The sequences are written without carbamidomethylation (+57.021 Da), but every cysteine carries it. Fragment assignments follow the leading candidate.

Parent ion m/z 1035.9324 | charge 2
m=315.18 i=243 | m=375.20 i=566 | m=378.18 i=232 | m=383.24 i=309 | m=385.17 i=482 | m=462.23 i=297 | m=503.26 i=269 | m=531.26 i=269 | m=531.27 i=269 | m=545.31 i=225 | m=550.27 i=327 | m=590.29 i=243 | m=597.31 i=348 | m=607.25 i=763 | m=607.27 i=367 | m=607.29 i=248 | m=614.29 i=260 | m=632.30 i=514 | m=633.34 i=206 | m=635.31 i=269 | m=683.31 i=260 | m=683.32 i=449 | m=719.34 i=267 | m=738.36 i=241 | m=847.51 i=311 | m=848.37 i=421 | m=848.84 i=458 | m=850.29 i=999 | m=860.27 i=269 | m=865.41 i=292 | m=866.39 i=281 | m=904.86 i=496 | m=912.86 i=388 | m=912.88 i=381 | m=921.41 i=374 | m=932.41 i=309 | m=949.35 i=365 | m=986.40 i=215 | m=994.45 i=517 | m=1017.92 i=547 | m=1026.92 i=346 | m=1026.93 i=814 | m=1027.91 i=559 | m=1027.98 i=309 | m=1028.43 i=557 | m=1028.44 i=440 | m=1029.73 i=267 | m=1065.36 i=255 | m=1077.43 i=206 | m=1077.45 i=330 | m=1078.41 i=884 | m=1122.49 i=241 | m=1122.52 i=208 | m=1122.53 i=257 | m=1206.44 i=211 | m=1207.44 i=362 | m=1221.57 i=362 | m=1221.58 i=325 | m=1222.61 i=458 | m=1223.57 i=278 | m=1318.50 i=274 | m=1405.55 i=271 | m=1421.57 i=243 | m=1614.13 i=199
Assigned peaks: 850.29 (y6); 607.25 (y5); 375.20 (b3); 994.45 (b9); 632.30 (b6-H2O); 848.84 (y14++); 848.37 (b8-NH3); 912.86 (y15++); 949.35 (y7); 1026.92 (precursor-H2O++); 1221.58 (b11); 462.23 (b4); 865.41 (b8); 531.26 (b5-H2O); 719.34 (b7-H2O); 1421.57 (y11); 378.18 (y3); 986.40 (y16++); 1206.44 (y9); 1122.52 (b10)
Assignment: VFQSSTSQEQVY[+79.9663]NDCAK (prob. 99%)
Modifications: phosphorylation on Y12
Elemental formula: C83H128N23O35PS
Mass error: +4.9 ppm
Intensity explained: 34%
Bonds covered: 11 of 16
Source protein: Kinesin-1 heavy chain (KIF5B, P33176)
Organism: Homo sapiens

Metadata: This sample is of Homo sapiens origin. The sample: strain: HEK293T; material: cell lysate; extract: TiO2 phosphopeptide enrichment. Protein digestion was performed with trypsin.